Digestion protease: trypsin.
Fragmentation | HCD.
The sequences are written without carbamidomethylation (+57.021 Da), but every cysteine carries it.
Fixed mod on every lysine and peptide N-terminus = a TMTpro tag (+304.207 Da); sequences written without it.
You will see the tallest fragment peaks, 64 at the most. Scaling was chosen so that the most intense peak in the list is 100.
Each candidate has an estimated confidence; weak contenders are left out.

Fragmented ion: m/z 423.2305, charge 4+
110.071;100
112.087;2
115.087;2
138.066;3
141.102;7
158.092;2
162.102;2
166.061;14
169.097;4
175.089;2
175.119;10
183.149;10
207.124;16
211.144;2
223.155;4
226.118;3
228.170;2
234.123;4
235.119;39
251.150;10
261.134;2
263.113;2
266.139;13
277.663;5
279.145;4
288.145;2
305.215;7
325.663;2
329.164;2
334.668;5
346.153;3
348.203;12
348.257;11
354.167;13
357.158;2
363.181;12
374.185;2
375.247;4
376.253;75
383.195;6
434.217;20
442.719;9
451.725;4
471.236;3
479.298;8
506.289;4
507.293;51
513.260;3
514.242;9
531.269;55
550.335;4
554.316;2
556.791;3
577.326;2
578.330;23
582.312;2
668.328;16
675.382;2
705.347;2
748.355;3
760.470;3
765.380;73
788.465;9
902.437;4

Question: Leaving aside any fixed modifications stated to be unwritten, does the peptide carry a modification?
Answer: No.

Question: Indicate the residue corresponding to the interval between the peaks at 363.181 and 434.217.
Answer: Difference 71.036, in line with alanine (A) (residue mass 71.037).

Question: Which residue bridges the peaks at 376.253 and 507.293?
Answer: Between the peaks lies a gap of 131.040, matching methionine (M), for which the residue mass is 131.040.

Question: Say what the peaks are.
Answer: y1 at 175.119, y3 at 363.181, y4 at 434.217, y5 at 531.269, y5 2+ at 266.139, y6 at 668.328, y6 2+ at 334.668, y7 at 765.380, y7 2+ at 383.195, y8 at 902.437, y8 2+ at 451.725, y10 2+ at 556.791, b1 at 376.253, b2 at 507.293, b3 at 578.330, b4 at 675.382, b5 at 788.465, y1-NH3 at 158.092, y3-NH3 at 346.153, y5-NH3 at 514.242, y7-NH3 at 748.355, a1 at 348.257, a2 at 479.298, a3 at 550.335, a5 at 760.470, AP-CO internal at 141.102, AP internal at 169.097, PL-CO internal at 183.149, HP-CO internal at 207.124, PL internal at 211.144, LH-CO internal at 223.155, PAG internal at 226.118, HP internal at 235.119, LH internal at 251.150, PLH internal at 348.203, PAGM internal at 357.158, PLHPH internal at 582.312, Imm-H at 110.071, Imm-R-NH3 at 112.087, intact tag at 305.215

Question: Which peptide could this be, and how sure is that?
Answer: AMAPLHPHPAGMR [0.99]

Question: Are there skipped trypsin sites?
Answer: None were missed.

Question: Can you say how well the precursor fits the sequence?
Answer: Computed m/z 423.2305, giving +0.1 ppm error.

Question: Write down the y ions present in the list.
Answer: y1, y3, y4, y5, y6, y7, y8 and y10.

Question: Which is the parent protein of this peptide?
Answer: Polymerase delta-interacting protein 3 (POLDIP3, Q9BY77), residues 156 to 168.